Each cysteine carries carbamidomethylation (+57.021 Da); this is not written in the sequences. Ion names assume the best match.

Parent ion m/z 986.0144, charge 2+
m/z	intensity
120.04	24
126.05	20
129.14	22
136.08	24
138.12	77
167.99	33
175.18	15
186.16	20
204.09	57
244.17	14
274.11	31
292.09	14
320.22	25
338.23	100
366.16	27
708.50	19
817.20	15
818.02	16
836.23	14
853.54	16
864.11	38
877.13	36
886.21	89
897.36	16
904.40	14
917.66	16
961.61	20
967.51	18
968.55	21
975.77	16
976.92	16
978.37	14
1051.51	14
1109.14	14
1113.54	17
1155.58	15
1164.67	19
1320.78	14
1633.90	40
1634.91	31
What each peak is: 175.18 (y1 +R), 1051.51 (y9), 1164.67 (y10 +I), 1320.78 (y12 +GV), 1633.90 (y15 +PDT), 886.21 (y16^2 +H), 338.23 (b3 +SIH), 708.50 (b7), 877.13 (y16-18^2), 320.22 (b3-18), 120.04 (Imm-F), 1634.91 (y15+i)
Proposed peptide: SIHPDTGVITTTTPFLDR
Probability correct: 0.90
Calculated monoisotopic mass: 1970.0109 Da
Error: +1.7 ppm
Explained intensity: 40%
Backbone bonds with an ion: 7 of 17
From protein: Desmocollin-1 (DSC1, Q08554)
Organism: Homo sapiens
Precursor neutral mass: 1970.014 Da

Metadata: Material from Homo sapiens was analysed. Recorded for this sample: material: neuron-derived exosomes from blood plasma; clinical group: Parkinson disease; extract: L1CAM immunocapture, S-trap tryptic digest. Protein digestion was performed with trypsin. The mass spectrometer used was Orbitrap Fusion, with HCD as the fragmentation method. Fragment m/z values are accurate only to about 0.5.